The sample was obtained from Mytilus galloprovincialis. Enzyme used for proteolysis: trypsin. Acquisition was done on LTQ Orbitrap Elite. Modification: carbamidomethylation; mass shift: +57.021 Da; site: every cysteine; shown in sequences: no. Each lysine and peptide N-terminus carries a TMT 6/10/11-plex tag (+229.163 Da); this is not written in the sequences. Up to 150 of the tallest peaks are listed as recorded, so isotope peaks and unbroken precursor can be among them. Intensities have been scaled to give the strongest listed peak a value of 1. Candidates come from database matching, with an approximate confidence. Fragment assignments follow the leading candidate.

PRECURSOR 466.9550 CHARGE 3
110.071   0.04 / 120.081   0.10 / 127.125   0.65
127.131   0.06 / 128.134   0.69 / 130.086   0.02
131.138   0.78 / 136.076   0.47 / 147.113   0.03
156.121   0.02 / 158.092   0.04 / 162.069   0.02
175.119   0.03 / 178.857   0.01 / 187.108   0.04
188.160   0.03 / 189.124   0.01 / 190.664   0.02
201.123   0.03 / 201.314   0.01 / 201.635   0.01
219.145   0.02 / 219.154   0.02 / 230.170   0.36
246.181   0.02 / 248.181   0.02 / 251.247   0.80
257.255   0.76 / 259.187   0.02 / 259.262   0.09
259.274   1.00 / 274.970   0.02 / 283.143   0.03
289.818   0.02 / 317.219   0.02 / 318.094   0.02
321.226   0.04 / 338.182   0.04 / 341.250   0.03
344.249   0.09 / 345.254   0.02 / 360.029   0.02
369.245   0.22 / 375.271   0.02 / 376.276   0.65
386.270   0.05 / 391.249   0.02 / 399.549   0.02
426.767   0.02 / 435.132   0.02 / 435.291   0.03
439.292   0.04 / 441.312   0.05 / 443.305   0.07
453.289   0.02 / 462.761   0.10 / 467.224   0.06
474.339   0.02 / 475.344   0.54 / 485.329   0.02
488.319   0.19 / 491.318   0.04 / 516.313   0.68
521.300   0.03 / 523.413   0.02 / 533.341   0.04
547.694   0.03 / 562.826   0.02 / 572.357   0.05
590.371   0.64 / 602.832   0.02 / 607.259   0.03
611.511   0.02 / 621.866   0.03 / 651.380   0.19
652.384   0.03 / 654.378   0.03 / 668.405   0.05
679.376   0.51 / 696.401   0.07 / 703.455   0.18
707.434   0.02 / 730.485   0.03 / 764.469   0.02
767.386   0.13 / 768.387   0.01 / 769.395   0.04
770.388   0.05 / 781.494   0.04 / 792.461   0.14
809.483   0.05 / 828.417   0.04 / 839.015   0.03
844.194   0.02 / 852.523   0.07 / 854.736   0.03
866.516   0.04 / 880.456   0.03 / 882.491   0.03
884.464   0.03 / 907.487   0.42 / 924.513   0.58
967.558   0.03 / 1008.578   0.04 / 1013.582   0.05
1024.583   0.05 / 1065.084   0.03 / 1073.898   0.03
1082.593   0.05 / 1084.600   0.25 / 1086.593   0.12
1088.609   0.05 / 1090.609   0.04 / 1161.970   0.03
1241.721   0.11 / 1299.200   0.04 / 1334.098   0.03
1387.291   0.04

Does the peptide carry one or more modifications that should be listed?
None.

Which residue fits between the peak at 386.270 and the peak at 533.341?
The gap comes to 147.071. The residue that fits is phenylalanine (F), residue mass 147.068.

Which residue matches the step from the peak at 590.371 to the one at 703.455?
With a residue mass of 113.084, leucine or isoleucine (L/I) matches the gap of 113.084.

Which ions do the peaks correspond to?
  120.081 F immonium
  127.125 tag reporter
  127.131 tag reporter
  128.134 tag reporter
  131.138 tag reporter
  136.076 Y immonium
  230.170 tag ion
  376.276 y1
  386.270 b1
  462.761 b5²⁺
  475.344 y2
  516.313 b2-NH3
  533.341 b2
  572.357 y3-H2O
  590.371 y3
  668.405 a3
  679.376 b3-NH3
  696.401 b3
  703.455 y4
  781.494 a4
  792.461 b4-NH3
  809.483 b4
  866.516 y5
  907.487 b5-NH3
  924.513 b5
  1013.582 y6

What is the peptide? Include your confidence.
RFYLDVK
Probability correct: 99%

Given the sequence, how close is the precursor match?
Theory gives m/z 466.9552; the error is then -0.4 ppm.

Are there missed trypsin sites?
The enzyme failed to cut after R1, giving a count of 1.

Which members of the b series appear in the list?
b1, b2, b3, b4 and b5.